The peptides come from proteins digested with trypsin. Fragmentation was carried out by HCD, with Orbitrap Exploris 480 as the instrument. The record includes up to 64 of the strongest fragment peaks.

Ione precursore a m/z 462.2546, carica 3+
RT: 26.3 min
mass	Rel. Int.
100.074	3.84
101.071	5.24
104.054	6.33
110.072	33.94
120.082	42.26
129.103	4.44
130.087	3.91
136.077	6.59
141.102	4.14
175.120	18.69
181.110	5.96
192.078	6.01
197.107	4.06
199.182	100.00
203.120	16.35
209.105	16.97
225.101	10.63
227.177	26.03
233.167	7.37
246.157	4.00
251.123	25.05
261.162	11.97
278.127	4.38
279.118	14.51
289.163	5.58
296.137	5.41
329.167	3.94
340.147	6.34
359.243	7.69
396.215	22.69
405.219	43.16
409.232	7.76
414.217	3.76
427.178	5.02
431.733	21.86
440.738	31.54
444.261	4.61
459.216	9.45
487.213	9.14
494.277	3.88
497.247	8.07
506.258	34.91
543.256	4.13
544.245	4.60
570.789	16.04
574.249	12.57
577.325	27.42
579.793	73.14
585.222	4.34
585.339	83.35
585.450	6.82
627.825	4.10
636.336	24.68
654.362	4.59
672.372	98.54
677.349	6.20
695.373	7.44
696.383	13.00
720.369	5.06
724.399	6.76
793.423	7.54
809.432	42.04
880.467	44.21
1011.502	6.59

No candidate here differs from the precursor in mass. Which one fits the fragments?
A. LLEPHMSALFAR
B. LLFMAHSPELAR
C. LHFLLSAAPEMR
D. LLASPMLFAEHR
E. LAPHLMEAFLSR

B: LLFMAHSPELAR. How many b and y ions does each candidate match? 5 for A, 14 for B, 3 for C, 4 for D and 2 for E.

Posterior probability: 99%
Assigned peaks: 175.120 y1; 246.157 y2; 359.243 y3; 585.339 y5; 672.372 y6; 809.432 y7; 405.219 y7^2; 880.467 y8; 440.738 y8^2; 1011.502 y9; 506.258 y9^2; 579.793 y10^2; 636.336 y11^2; 227.177 b2; 654.362 y6-18; 396.215 y7-18^2; 431.733 y8-18^2; 570.789 y10-18^2; 627.825 y11-17^2; 695.373 b6-18; 199.182 a2; 181.110 internal AH-28; 209.105 internal AH; 225.101 internal HS; 233.167 internal LF-28; 251.123 internal FM-28; 261.162 internal LF; 278.127 internal AHS-18; 279.118 internal FM; 296.137 internal AHS; 340.147 internal MAH; 427.178 internal MAHS; 487.213 internal FMAH; 104.054 imm M; 110.072 imm H; 120.082 imm F